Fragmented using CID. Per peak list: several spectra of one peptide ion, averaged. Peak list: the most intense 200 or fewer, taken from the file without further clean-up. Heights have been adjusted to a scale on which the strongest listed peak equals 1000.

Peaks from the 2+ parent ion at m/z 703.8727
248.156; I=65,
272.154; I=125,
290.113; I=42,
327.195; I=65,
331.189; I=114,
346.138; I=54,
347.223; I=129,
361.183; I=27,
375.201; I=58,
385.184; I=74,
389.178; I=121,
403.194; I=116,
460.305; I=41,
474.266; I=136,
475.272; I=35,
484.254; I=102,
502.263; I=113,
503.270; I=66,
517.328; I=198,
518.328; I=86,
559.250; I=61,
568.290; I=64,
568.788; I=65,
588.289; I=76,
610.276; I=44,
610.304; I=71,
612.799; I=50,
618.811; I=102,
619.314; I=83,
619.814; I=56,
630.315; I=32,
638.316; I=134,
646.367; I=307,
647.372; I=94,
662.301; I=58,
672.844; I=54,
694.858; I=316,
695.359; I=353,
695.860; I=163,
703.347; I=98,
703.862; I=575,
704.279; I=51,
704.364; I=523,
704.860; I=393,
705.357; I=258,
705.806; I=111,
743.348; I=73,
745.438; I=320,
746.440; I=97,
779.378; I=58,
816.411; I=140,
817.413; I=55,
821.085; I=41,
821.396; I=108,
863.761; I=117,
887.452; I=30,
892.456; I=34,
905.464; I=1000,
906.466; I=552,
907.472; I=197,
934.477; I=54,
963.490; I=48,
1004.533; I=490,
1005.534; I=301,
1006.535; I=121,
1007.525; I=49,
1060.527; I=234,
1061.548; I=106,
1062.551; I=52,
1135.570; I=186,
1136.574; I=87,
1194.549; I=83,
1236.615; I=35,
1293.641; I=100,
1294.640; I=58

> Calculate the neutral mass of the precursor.
By the relation M = (m/z − 1.00728) × 2, M is 1405.731 Da.

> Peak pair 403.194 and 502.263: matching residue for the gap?
Subtraction gives 99.069, which matches the residue mass of valine (V) (99.068).

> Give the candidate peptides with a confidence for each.
- IGTMVC[+57.0215]VEGIVTK, probability 99%

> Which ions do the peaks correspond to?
[(248.16, "y2"), (272.15, "b3"), (290.11, "internal-GTM"), (347.22, "y3"), (375.20, "a4"), (385.18, "b4-H2O"), (389.18, "internal-GTMV"), (403.19, "b4"), (460.31, "y4"), (474.27, "a5"), (475.27, "a5 iso1"), (484.25, "b5-H2O"), (502.26, "b5"), (503.27, "b5 iso1"), (517.33, "y5"), (518.33, "y5 iso1"), (568.29, "y10(2+)"), (568.79, "y10(2+) iso1"), (610.30, "y11-NH3(2+)"), (618.81, "y11(2+)"), (619.31, "y11(2+) iso1"), (619.81, "y11(2+) iso2"), (638.32, "y12-H2O(2+)"), (646.37, "y6"), (647.37, "y6 iso1"), (662.30, "b6"), (694.86, "precursor-H2O(2+)"), (695.36, "precursor-NH3(2+)"), (695.86, "precursor-NH3(2+) iso1"), (703.86, "precursor(2+)"), (704.36, "precursor(2+) iso1"), (704.86, "precursor(2+) iso2"), (705.36, "precursor(2+) iso3"), (743.35, "b7-H2O"), (745.44, "y7"), (746.44, "y7 iso1"), (887.45, "y8-H2O"), (905.46, "y8"), (906.47, "y8 iso1"), (907.47, "y8 iso2"), (1004.53, "y9"), (1005.53, "y9 iso1"), (1006.54, "y9 iso2"), (1007.53, "y9 iso3"), (1135.57, "y10"), (1136.57, "y10 iso1"), (1236.62, "y11"), (1293.64, "y12"), (1294.64, "y12 iso1")]

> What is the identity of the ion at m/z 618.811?
The signal at m/z 618.811 corresponds to y11(2+), namely the last 11 residues (TMVCVEGIVTK), charge 2+.